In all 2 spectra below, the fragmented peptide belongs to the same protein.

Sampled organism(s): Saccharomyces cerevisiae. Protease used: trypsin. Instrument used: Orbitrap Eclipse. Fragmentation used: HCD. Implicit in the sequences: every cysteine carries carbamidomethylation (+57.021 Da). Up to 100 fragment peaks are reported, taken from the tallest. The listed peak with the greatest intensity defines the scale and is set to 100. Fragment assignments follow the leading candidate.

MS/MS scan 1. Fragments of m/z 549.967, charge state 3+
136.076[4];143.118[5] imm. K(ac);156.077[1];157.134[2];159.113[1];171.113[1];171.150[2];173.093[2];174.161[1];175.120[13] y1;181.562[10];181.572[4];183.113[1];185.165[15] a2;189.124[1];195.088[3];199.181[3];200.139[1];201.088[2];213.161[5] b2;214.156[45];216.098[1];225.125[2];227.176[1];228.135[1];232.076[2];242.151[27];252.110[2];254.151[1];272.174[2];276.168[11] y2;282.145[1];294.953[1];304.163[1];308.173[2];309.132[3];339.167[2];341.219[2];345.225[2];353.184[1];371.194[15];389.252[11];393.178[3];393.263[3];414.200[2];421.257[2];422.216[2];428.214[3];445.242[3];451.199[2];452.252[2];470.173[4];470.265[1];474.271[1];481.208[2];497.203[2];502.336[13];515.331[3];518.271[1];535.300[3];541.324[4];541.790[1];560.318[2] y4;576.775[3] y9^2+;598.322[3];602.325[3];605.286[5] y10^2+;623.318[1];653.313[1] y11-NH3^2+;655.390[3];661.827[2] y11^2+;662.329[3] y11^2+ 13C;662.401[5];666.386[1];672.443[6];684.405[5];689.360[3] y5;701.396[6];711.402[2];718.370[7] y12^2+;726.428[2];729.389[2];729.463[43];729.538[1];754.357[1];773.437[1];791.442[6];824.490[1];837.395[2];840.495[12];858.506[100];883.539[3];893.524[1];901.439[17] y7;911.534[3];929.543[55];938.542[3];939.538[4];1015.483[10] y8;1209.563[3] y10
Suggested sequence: VIIIGHNPDENK[Acetyl]TR, probability 0.99

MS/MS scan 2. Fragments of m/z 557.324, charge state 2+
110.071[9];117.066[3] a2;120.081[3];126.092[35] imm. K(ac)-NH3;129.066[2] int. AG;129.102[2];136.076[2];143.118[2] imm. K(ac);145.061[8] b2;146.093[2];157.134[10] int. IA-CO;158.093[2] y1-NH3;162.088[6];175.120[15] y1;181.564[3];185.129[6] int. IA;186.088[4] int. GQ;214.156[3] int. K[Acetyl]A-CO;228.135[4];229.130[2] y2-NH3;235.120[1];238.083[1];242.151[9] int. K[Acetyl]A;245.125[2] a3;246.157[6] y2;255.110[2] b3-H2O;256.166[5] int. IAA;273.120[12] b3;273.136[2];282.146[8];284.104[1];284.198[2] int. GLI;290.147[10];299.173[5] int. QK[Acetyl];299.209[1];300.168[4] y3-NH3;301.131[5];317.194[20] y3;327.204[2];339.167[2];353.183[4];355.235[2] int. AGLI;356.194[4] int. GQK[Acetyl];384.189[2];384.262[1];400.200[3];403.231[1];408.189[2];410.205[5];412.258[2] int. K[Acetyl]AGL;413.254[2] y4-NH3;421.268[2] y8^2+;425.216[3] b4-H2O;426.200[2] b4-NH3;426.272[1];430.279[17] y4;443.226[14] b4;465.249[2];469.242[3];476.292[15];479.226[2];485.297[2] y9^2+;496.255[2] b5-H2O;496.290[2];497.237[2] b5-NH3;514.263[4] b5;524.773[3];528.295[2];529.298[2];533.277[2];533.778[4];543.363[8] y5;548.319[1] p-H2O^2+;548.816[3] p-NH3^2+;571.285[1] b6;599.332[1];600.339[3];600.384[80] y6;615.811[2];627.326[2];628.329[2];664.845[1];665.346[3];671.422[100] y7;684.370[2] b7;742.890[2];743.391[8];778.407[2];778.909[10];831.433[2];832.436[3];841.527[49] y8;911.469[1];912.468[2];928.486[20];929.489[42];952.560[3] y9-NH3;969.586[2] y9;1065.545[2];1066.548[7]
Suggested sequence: SGQK[Acetyl]AGLIAAR, probability 0.99

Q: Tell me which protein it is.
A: Large ribosomal subunit protein uL2B (RPL2B, P0CX46).

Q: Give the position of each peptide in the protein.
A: VIIIGHNPDENKTR (134-147), SGQKAGLIAAR (231-241).

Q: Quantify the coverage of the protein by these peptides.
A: Coverage 10% (25/254 residues).